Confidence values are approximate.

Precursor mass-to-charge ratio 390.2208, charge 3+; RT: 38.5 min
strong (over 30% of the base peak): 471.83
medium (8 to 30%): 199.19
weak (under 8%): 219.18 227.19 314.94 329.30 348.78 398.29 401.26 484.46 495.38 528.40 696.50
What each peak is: [(401.26, "y3"), (348.78, "y6++"), (398.29, "y7++"), (471.83, "y8++"), (528.40, "y9++"), (227.19, "b2"), (199.19, "a2")]
Candidate sequences:
* LLFVASHPER 99%
Modifications: none | Chemical formula: C54H85N15O14 | Calculated monoisotopic mass: 1167.6400 Da | Intensity explained: 92% | Bonds covered: 5 of 9 | Order not shown by the fragments: A5-H7, P8-R10

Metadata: Enzymatic digestion was performed using trypsin. Fragment tolerance: 0.5 m/z.